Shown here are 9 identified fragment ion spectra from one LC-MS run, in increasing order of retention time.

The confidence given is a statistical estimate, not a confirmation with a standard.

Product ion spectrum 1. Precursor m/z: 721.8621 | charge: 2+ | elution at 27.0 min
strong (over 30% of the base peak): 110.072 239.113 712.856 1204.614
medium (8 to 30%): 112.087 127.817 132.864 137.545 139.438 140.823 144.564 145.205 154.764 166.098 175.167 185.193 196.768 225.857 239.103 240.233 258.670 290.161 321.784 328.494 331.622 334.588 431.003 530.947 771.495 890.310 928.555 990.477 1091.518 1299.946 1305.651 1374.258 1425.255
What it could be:
1. HTITATLQC(+57.02)AGNR: 90%
PTMs: carbamidomethylation on C9
Matched intensity: 46%
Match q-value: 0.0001
Protein match: Sulfite oxidase (suox, A0A8C4EDH6)
Organism: Dicentrarchus labrax
Stretches of unproven order: A5-R13
Assignments: 110.072 imm(H), 1204.614 y11+, 239.113 b2+, 712.856 parent-H2O++, 1091.518 y10+, 990.477 y9+, 1305.651 y12+, 112.087 imm(R-NH3)

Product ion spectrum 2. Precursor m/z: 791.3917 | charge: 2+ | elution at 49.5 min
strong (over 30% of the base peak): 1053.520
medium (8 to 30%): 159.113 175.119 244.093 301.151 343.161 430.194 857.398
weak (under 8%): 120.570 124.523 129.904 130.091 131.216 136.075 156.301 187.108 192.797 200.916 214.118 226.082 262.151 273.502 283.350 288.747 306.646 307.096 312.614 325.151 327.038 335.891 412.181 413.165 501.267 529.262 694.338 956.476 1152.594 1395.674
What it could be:
1. SVNEVPVYTTTESR: 99%
PTMs: none
Matched intensity: 84%
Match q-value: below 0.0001
Protein match: FinTRIM family, member 82 (ftr82, A0A8P4GAA8)
Organism: Dicentrarchus labrax
Stretches of unproven order: S1-V2, T9-E12
Assignments: 1053.520 y9+, 430.194 b4+, 244.093 int(NE), 343.161 int(VNE), 301.151 b3+, 159.113 a2+, 857.398 y7+, 175.119 y1+, 325.151 int(VNE-H2O), 413.165 b4-NH3+, 1152.594 y10+, 187.108 b2+, 262.151 y2+, 501.267 a5+, 1395.674 y12+, 412.181 b4-H2O+, 956.476 y8+, 694.338 y6+, 529.262 b5+, 226.082 int(NE-H2O), 136.075 imm(Y), 214.118 int(VN)

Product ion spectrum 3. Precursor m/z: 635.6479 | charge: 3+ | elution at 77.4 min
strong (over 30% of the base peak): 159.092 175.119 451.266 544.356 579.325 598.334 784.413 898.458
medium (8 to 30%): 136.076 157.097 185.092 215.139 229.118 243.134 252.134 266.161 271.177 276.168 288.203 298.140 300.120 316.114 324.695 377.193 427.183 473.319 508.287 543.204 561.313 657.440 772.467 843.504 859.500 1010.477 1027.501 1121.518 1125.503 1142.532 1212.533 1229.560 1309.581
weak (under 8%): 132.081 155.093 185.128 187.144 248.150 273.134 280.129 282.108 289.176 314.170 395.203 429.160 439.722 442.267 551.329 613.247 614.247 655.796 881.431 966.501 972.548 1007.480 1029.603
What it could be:
1. HKELAPSDENWFYIR: 99%
PTMs: none
Matched intensity: 71%
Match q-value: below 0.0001
Stretches of unproven order: H1-K2
Assignments: 598.334 y4+, 451.266 y3+, 784.413 y5+, 175.119 y1+, 579.325 b5+, 159.092 imm(W), 898.458 y6+, 288.203 y2+, 266.161 b2+, 300.120 int(PSD), 1229.560 y9+, 136.076 imm(Y), 1121.518 b10+, 1010.477 y7-NH3+, 561.313 b5-H2O+, 377.193 b3-H2O+, 1027.501 y7+, 1212.533 y9-NH3+, 243.134 int(EL), 1142.532 y8+, 215.139 int(EL-CO), 543.204 int(PSDEN), 508.287 b4+, 185.092 int(PS), 157.097 int(PS-CO), 1309.581 y10-NH3+, 271.177 y2-NH3+, 1125.503 y8-NH3+, 881.431 y6-NH3+, 282.108 int(PSD-H2O), 429.160 int(PSDE), 442.267 int(KELA), 1007.480 b9+, 248.150 b2-H2O+, 439.722 b8++, 314.170 int(ELA), 395.203 b3+, 185.128 int(LA), 551.329 a5+

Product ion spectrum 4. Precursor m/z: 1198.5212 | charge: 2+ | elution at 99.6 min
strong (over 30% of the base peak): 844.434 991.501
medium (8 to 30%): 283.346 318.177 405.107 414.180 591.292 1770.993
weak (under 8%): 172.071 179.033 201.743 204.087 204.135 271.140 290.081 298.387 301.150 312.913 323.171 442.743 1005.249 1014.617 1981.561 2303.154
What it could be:
1. GNVC(+57.02)EDVDEC(+57.02)QVFPGVC(+57.02)INGK: 90%
PTMs: carbamidomethylation on C4, carbamidomethylation on C10 and carbamidomethylation on C17
Matched intensity: 71%
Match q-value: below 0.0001
Protein match: Fibrillin-1 (fbn1, A0A8P4KN02)
Organism: Dicentrarchus labrax
Stretches of unproven order: G1-N2, C4-V12, P14-V16, C17-I18, G20-K21
Assignments: 844.434 y8+, 991.501 y9+, 591.292 y5+, 318.177 y3+, 405.107 int(C(+57.02)ED), 414.180 int(PGVC(+57.02)), 204.135 y2+, 172.071 b2+, 301.150 y3-NH3+, 290.081 int(C(+57.02)E), 271.140 b3+

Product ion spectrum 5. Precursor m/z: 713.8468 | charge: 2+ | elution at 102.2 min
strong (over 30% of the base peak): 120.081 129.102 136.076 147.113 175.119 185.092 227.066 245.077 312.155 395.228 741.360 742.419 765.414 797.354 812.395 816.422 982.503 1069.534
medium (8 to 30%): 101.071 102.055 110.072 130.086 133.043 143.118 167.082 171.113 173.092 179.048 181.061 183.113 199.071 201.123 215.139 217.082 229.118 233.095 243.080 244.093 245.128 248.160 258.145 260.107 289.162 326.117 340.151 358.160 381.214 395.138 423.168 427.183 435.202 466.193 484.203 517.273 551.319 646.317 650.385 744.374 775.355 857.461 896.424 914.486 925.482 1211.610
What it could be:
1. EDISGIASC(+57.02)VFTK: 99%
PTMs: carbamidomethylation on C9
Matched intensity: 44%
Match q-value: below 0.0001
Protein match: LLGL scribble cell polarity complex component 1 (llgl1, A0A8C4DQN3)
Organism: Dicentrarchus labrax
Stretches of unproven order: E1-D2, S8-V10
Assignments: 245.077 b2+, 812.395 y7+, 1069.534 y10+, 120.081 imm(F), 227.066 b2-H2O+, 741.360 y6+, 982.503 y9+, 395.228 y3+, 147.113 y1+, 129.102 y1-H2O+, 258.145 int(ISG), 102.055 a1+, 133.043 imm(C(cam)), 248.160 y2+, 130.086 y1-NH3+, 484.203 b5-H2O+, 217.082 a2+, 340.151 b3-H2O+, 358.160 b3+, 427.183 b4-H2O+, 925.482 y8+

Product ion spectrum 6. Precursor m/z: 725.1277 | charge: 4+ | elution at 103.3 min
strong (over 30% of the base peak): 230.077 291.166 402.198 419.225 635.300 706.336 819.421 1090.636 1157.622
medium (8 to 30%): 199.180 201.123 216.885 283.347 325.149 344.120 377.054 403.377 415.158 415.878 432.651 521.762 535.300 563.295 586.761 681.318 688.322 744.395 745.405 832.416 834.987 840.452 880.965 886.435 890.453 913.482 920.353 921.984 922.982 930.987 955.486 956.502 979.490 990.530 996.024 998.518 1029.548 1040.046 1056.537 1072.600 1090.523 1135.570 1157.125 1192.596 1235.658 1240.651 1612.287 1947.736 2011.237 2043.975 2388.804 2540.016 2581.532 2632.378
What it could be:
1. VANDNAPVHALRPGFLSTFALATDQGSK: 90%
PTMs: none
Matched intensity: 44%
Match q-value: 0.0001
Protein match: Late endosomal/lysosomal adaptor, MAPK and MTOR activator 3 (lamtor3, A0A8C4HC56)
Organism: Dicentrarchus labrax
Stretches of unproven order: V1-A6, P7-H9, A10-T18, T23-D24, G26-K28
Assignments: 635.300 y6+, 819.421 y8+, 706.336 y7+, 419.225 y4+, 1157.622 y22++ iso1, 402.198 y4-NH3+, 291.166 y3+, 1040.046 b20++, 890.453 y9+, 990.530 y19++, 921.984 b18-H2O++, 1240.651 b12-H2O+, 1157.125 y22++, 344.120 int(NDN), 688.322 y7-H2O+, 930.987 b18++, 415.158 int(ANDN)

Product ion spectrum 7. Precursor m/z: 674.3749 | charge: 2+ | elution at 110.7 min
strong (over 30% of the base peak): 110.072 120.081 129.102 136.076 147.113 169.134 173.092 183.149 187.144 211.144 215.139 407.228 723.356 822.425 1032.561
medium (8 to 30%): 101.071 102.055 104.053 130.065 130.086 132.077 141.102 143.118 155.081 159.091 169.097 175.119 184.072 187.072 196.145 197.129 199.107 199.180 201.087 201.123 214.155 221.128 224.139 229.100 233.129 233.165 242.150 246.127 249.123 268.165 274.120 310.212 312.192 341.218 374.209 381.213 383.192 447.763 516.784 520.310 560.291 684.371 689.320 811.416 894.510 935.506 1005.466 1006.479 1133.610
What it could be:
1. TLTPLVYWAQR: 99%
PTMs: none
Matched intensity: 32%
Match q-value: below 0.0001
Protein match: Very-long-chain (3R)-3-hydroxyacyl-CoA dehydratase (hacd3, A0A8P4KB44)
Organism: Dicentrarchus labrax
Stretches of unproven order: T1-L2, W8-Q10
Assignments: 187.144 a2+, 215.139 b2+, 1032.561 y8+, 136.076 imm(Y), 822.425 y6+, 723.356 y5+, 175.119 y1+, 101.071 imm(Q), 197.129 b2-H2O+, 159.091 imm(W), 310.212 int(PLV), 560.291 y4+, 935.506 y7+, 1133.610 y9+, 516.784 y8++, 312.192 int(LTP)

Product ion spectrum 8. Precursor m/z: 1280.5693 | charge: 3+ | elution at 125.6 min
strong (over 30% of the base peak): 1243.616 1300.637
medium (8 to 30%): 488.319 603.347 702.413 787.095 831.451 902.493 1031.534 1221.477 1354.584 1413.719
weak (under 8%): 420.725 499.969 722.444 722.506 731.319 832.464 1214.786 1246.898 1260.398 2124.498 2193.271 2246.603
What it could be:
1. VDVDEYDENKFVDEEDGGENQLGPDEAEVDSLIR: 90%
PTMs: none
Matched intensity: 71%
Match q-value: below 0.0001
Protein match: Actin-related protein 2/3 complex subunit 5 (A0A8C4D8L2)
Organism: Dicentrarchus labrax
Stretches of unproven order: V1-F11, V12-Q21, P24-D25, S31-R34
Assignments: 1300.637 y12+, 1243.616 y11+, 1413.719 y13+, 603.347 y5+, 488.319 y4+, 902.493 y8+, 702.413 y6+, 1031.534 y9+, 831.451 y7+, 1354.584 b11+

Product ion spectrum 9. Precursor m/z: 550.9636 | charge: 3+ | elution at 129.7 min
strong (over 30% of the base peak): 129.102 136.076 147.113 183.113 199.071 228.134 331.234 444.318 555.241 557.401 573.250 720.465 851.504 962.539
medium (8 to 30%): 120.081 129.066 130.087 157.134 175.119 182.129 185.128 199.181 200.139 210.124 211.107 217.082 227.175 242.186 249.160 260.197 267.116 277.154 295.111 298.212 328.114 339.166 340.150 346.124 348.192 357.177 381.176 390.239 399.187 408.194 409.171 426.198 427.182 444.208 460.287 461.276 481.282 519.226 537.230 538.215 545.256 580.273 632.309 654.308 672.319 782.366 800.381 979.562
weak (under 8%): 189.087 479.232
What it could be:
1. QVESEVQMYLLALK: 99%
PTMs: none
Matched intensity: 85%
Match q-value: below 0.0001
Protein match: Vitellogenin domain-containing protein (mttp, A0A8C4DHA7)
Organism: Dicentrarchus labrax
Stretches of unproven order: Q1-V2
Assignments: 136.076 imm(Y), 720.465 y6+, 851.504 y7+, 555.241 b5-H2O+, 573.250 b5+, 557.401 y5+, 444.318 y4+, 331.234 y3+, 147.113 y1+, 199.071 int(ES-H2O), 228.134 b2+, 129.102 y1-H2O+, 962.539 y8-NH3+, 260.197 y2+, 217.082 int(ES), 298.212 int(LLA), 211.107 b2-NH3+, 200.139 a2+, 130.087 y1-NH3+, 357.177 b3+, 408.194 int(MYL), 461.276 int(YLLA), 654.308 b6-H2O+, 185.128 int(LA), 672.319 b6+, 427.182 b4-NH3+, 390.239 int(YLL), 249.160 int(YL-CO), 979.562 y8+, 295.111 int(MY), 210.124 b2-H2O+, 339.166 b3-H2O+, 277.154 int(YL), 328.114 int(ESE-H2O), 426.198 b4-H2O+, 346.124 int(ESE), 267.116 int(MY-CO), 227.175 int(LL), 782.366 b7-H2O+, 800.381 b7+, 444.208 b4+, 157.134 int(LA-CO), 340.150 b3-NH3+, 199.181 int(LL-CO), 545.256 a5+, 242.186 y2-H2O+, 189.087 int(ES-CO)

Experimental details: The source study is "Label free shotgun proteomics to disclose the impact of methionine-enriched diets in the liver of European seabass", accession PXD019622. The sample analysed here came from Dicentrarchus labrax. Experimental condition: material: liver; time: 85 days of feeding. The digesting enzyme was trypsin. Acquisition was done on Q Exactive.